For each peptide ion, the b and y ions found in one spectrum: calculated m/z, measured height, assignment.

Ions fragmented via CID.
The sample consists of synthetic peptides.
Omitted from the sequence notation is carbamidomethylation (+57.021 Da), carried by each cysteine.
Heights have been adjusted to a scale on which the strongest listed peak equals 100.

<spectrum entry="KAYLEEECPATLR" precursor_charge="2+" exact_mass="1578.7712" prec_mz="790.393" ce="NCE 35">
<mz_array>288.20 359.19 363.20 389.25 432.21 460.29 476.29 488.23 512.23 552.75 557.34 596.27 605.33 609.30 646.79 690.83 703.34 717.37 726.35 734.37 846.41 863.41 975.46 1023.45 1104.50 1120.50 1191.54 1217.58 1292.58 1380.65 1405.67 1451.68</mz_array>
<intensity_array>4 1 6 7 1 4 17 1 1 1 58 1 20 2 1 4 1 78 6 17 66 22 98 23 100 1 7 50 5 39 7 30</intensity_array>
<label>"y2" "y6²⁺" "b3" "y3" "b7²⁺" "y4" "b4" "y8²⁺" "b8²⁺" "y9²⁺" "y5" "b10²⁺" "b5" "y10²⁺" "b11²⁺" "y11²⁺" "b12²⁺" "y6" "y12²⁺" "b6" "y7" "b7" "y8" "b8" "y9" "b9" "b10" "y10" "b11" "y11" "b12" "y12"</label>
</spectrum>

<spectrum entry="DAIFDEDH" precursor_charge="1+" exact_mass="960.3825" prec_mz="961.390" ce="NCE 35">
<mz_array>271.10 300.16 400.15 447.22 515.17 562.25 662.24 691.29 775.33 806.32 846.36</mz_array>
<intensity_array>3 7 19 10 29 7 75 18 39 33 100</intensity_array>
<label>"y2" "b3" "y3" "b4" "y4" "b5" "y5" "b6" "y6" "b7" "y7"</label>
</spectrum>

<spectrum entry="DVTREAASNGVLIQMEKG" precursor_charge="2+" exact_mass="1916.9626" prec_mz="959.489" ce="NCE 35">
<mz_array>316.15 333.18 464.22 472.25 501.24 550.77 588.31 592.28 601.29 607.31 659.35 663.85 672.33 705.36 727.88 743.37 793.40 801.92 818.44 830.40 852.44 901.98 917.51 921.97 944.44</mz_array>
<intensity_array>2 2 15 7 7 5 2 23 10 9 3 5 23 21 8 37 18 9 35 17 17 100 12 81 23</intensity_array>
<label>"b3" "y3" "y4" "b4" "b10²⁺" "b11²⁺" "y11²⁺" "y5" "b5" "b12²⁺" "y13²⁺" "b13²⁺" "b6" "y6" "b14²⁺" "b7" "b15²⁺" "y15²⁺" "y7" "b8" "y16²⁺" "y17²⁺" "y8" "b17²⁺" "b9"</label>
</spectrum>

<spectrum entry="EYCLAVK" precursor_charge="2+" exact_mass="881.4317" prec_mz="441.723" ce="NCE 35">
<mz_array>147.11 246.18 293.11 295.67 317.22 377.20 430.30 453.14 566.23 590.33 637.27 736.33</mz_array>
<intensity_array>36 46 2 7 100 1 38 1 1 18 1 2</intensity_array>
<label>"y1" "y2" "b2" "y5²⁺" "y3" "y6²⁺" "y4" "b3" "b4" "y5" "b5" "b6"</label>
</spectrum>

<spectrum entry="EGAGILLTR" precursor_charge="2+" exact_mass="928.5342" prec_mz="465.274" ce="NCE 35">
<mz_array>175.12 187.07 258.11 276.17 308.21 315.13 336.72 372.24 389.25 428.21 502.33 541.30 615.42 654.38 672.44 743.48 755.43 800.50</mz_array>
<intensity_array>7 1 2 41 1 2 1 4 47 9 100 4 6 3 9 2 2 1</intensity_array>
<label>"y1" "b2" "b3" "y2" "y5²⁺" "b4" "y6²⁺" "y7²⁺" "y3" "b5" "y4" "b6" "y5" "b7" "y6" "y7" "b8" "y8"</label>
</spectrum>

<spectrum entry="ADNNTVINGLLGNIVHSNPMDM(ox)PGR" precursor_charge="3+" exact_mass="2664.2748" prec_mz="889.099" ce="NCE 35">
<mz_array>301.11 329.19 410.18 415.16 467.20 476.23 516.20 579.24 591.26 615.27 628.78 685.32 722.30 728.36 742.34 770.85 819.35 823.44 827.40 842.40 866.95 899.42 912.45 923.97 933.39 969.47 972.50 1012.51 1020.42 1026.01 1075.55 1126.07 1157.48 1169.05 1183.09 1217.58 1256.55 1296.65 1297.63 1409.74 1823.89 1846.94</mz_array>
<intensity_array>1 3 3 2 1 7 3 4 1 6 3 4 2 4 8 26 11 2 23 4 7 1 19 6 2 41 1 2 3 100 47 11 1 2 4 1 1 1 1 1 1 1</intensity_array>
<label>"b3" "y3" "y7²⁺" "b4" "y8²⁺" "y4" "b5" "y10²⁺" "y5" "b6" "y11²⁺" "y12²⁺" "y6" "b7" "y13²⁺" "y14²⁺" "y7" "b16²⁺" "y15²⁺" "b8" "b17²⁺" "b9" "y17²⁺" "b18²⁺" "y8" "y18²⁺" "b19²⁺" "b10" "y9" "y19²⁺" "y20²⁺" "y21²⁺" "y10" "b22²⁺" "y22²⁺" "b23²⁺" "y11" "b13" "y24²⁺" "b14" "y17" "b18"</label>
</spectrum>

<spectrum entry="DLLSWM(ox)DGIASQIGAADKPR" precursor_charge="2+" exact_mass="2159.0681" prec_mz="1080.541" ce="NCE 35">
<mz_array>342.20 400.27 429.23 515.29 521.79 557.30 586.33 615.31 642.36 657.37 699.87 714.39 762.35 773.39 827.47 866.43 877.38 909.94 934.40 944.96 955.53 966.49 993.49 1023.03 1042.56 1047.48 1113.60 1118.52 1205.55 1226.69 1283.71 1333.61 1398.73 1446.69 1503.71 1545.77 1574.75 1645.79 1731.85 1760.82 1818.88 1888.91 1931.96 1985.96</mz_array>
<intensity_array>2 31 2 6 1 1 11 3 9 8 2 42 4 6 25 7 22 25 7 2 17 8 2 44 45 11 71 5 2 9 100 3 21 6 1 10 2 2 2 5 3 1 1 1</intensity_array>
<label>"b3" "y3" "b4" "y4" "y10²⁺" "y11²⁺" "y5" "b5" "y13²⁺" "y6" "y14²⁺" "y7" "b6" "y15²⁺" "y8" "y16²⁺" "b7" "y17²⁺" "b8" "b18²⁺" "y9" "y18²⁺" "b19²⁺" "y19²⁺" "y10" "b9" "y11" "b10" "b11" "y12" "y13" "b12" "y14" "b13" "b14" "y15" "b15" "b16" "y16" "b17" "y17" "b18" "y18" "b19"</label>
</spectrum>

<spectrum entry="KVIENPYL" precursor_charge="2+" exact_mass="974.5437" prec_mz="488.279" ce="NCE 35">
<mz_array>228.17 292.67 295.17 341.20 341.25 392.22 422.73 470.30 506.26 584.34 635.30 681.39 748.39 844.46 847.46</mz_array>
<intensity_array>3 1 9 49 49 57 100 39 32 57 16 34 8 96 1</intensity_array>
<label>"b2" "b5²⁺" "y2" "b6²⁺" "b3" "y3" "b7²⁺" "b4" "y4" "b5" "y5" "b6" "y6" "b7" "y7"</label>
</spectrum>

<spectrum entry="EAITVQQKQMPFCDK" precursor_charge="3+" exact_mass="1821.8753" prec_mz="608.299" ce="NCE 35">
<mz_array>201.09 262.14 285.12 314.17 333.65 399.17 415.22 422.17 449.75 463.20 513.78 514.29 527.25 569.24 579.30 591.28 627.83 642.35 655.30 666.29 704.84 755.36 770.40 797.33 811.91 838.89 847.42 898.50 925.39 1026.56 1053.49 1157.60 1309.60</mz_array>
<intensity_array>2 1 1 1 20 5 1 2 9 3 9 4 6 4 9 12 1 1 44 100 20 42 1 15 16 1 4 1 3 1 1 1 1</intensity_array>
<label>"b2" "y2" "y4²⁺" "b3" "y5²⁺" "y6²⁺" "b4" "y3" "b8²⁺" "y7²⁺" "b9²⁺" "b5" "y8²⁺" "y4" "b10²⁺" "y9²⁺" "b11²⁺" "b6" "y10²⁺" "y5" "y11²⁺" "y12²⁺" "b7" "y6" "y13²⁺" "b14²⁺" "y14²⁺" "b8" "y7" "b9" "y8" "b10" "y10"</label>
</spectrum>

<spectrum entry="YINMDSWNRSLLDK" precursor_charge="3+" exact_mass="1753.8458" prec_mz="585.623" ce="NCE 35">
<mz_array>262.14 277.15 288.17 366.22 375.22 391.20 423.25 488.31 516.29 522.24 559.80 575.34 590.76 617.31 634.28 637.27 682.84 724.30 731.44 739.86 747.36 796.40 804.88 845.48 910.38 1024.42 1031.56 1118.60 1233.62 1380.64</mz_array>
<intensity_array>1 5 1 1 1 2 1 1 1 1 3 1 1 4 1 1 8 1 3 100 1 6 1 1 1 1 1 1 1 1</intensity_array>
<label>"y2" "b2" "y5²⁺" "y6²⁺" "y3" "b3" "y7²⁺" "y4" "y8²⁺" "b4" "y9²⁺" "y5" "b9²⁺" "y10²⁺" "b10²⁺" "b5" "y11²⁺" "b6" "y6" "y12²⁺" "b12²⁺" "y13²⁺" "b13²⁺" "y7" "b7" "b8" "y8" "y9" "y10" "b11"</label>
</spectrum>

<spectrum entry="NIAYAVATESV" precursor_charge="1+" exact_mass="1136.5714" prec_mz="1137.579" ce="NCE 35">
<mz_array>435.21 462.23 506.25 533.27 605.31 632.34 676.35 703.38 804.43 839.41 910.45 933.47 1020.50 1023.54</mz_array>
<intensity_array>1 2 1 7 9 32 7 29 36 7 5 89 100 1</intensity_array>
<label>"y4" "b4" "y5" "b5" "y6" "b6" "y7" "b7" "b8" "y8" "y9" "b9" "b10" "y10"</label>
</spectrum>

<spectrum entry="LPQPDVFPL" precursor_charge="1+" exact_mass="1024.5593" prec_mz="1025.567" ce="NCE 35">
<mz_array>339.20 376.22 436.26 475.29 551.28 590.32 650.35 687.37 797.42 815.43 894.47 912.48</mz_array>
<intensity_array>2 2 1 1 9 1 28 28 100 4 4 8</intensity_array>
<label>"b3" "y3" "b4" "y4" "b5" "y5" "b6" "y6" "b7" "y7" "b8" "y8"</label>
</spectrum>